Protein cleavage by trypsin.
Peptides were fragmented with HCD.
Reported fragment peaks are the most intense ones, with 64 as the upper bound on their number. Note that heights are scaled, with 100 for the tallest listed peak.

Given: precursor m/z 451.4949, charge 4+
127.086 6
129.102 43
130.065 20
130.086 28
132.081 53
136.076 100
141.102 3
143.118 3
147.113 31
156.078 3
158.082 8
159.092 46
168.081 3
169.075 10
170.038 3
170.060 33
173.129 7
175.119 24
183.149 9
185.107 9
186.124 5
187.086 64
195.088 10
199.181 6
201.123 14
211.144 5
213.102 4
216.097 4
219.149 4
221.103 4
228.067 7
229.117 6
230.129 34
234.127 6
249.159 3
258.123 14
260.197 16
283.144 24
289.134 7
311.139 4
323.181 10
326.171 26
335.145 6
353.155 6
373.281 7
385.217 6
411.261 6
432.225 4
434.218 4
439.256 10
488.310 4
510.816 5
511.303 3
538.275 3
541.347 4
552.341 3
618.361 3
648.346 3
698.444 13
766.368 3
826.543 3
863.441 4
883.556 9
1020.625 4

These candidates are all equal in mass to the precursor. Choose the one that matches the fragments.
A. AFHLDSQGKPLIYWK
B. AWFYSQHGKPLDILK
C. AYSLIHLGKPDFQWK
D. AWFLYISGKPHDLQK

The answer is B, AWFYSQHGKPLDILK.

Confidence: 99%
Fragment matches:
mz,ion
129.10,y1-H2O
130.09,y1-NH3
136.08,Imm-Y
147.11,y1
159.09,Imm-W
230.13,a2
258.12,b2
260.20,y2
323.18,int HGK
326.17,int PLD
335.15,int SQH-H2O
353.16,int SQH
373.28,y3
439.26,int PLDI
488.31,y4
510.82,y9^2+
552.34,int PLDIL
618.36,y11^2+
698.44,y6
826.54,y7
883.56,y8
1020.63,y9